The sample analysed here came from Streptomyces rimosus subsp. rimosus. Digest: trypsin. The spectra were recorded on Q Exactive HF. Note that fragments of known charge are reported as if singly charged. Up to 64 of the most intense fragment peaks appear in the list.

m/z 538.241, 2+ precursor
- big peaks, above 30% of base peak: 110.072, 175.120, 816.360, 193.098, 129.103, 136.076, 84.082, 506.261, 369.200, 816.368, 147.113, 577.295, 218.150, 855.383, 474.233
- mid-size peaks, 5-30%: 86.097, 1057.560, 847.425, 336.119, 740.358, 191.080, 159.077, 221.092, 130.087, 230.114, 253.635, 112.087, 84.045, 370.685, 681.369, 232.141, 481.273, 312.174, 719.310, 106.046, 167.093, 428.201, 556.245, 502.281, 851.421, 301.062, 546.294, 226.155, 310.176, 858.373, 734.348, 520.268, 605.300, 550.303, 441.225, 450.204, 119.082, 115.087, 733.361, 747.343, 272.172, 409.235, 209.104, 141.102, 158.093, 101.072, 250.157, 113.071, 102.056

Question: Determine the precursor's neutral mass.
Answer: 1074.467 Da, where the mass equals 2 times (m/z − 1.00728).

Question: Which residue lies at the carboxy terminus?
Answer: R, arginine.

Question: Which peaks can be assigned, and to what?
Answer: [(110.072, "H immonium"), (175.120, "y(1)"), (816.360, "y(6)"), (136.076, "Y immonium"), (159.077, "b(2)"), (112.087, "R-17 immonium"), (84.045, "E-18 immonium"), (312.174, "y(2)"), (719.310, "y(5)"), (556.245, "y(4)"), (441.225, "y(3)"), (450.204, "y(7)-18^2"), (158.093, "y(1)-17"), (102.056, "E immonium")]

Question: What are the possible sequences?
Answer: TGTPYDEHR (0.99)

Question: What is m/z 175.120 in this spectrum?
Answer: Identity of m/z 175.120: y(1) - the last residue (R), charge 1+.

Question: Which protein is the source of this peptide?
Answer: 2-oxoadipate dioxygenase/decarboxylase (SRIMR7_35060, A0ABY3ZAN7), residues 418 to 426.